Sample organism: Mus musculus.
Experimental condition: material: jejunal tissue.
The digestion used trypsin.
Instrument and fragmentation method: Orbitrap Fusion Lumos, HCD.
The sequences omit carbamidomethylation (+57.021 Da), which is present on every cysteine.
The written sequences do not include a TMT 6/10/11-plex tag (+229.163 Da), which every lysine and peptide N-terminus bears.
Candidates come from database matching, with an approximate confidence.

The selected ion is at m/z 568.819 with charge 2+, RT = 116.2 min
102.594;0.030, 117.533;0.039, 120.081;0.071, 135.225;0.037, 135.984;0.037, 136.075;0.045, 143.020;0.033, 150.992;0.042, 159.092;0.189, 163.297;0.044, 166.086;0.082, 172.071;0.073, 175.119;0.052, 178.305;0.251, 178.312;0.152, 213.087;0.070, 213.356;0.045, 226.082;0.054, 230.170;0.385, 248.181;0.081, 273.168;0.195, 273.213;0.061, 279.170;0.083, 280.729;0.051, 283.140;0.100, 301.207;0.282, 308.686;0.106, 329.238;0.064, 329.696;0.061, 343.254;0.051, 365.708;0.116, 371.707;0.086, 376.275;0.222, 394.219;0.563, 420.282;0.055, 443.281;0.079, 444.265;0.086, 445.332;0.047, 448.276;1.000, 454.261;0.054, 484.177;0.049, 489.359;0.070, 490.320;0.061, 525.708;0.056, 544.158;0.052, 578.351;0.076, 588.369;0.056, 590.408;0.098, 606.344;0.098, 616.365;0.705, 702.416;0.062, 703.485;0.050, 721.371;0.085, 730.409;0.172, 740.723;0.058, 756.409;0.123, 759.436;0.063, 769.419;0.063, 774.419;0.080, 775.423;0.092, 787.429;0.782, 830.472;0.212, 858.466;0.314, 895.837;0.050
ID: AFPANGALF [secure]
Mods: only the fixed ones
Molecular formula: C52[13C]4H82N11[15N]O13
Matched intensity: 53%
Cleavages seen: 7 of 8
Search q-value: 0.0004
Precursor neutral mass: 1135.623 Da
Peptide ends: one end was not made by the enzyme
Residues the ladder does not order: P3-A4
Annotated peaks: 166.086 is y1, 279.170 is y2, 301.207 is b1, 448.276 is b2, 616.365 is b4, 730.409 is b5, 787.429 is b6, 858.466 is b7, 769.419 is b6-H2O, 273.213 is a1, 420.282 is a2, 588.369 is a4, 702.416 is a5, 759.436 is a6, 830.472 is a7, 172.071 is int NG, 283.140 is int PAN, 120.081 is F immonium, 230.170 is whole tag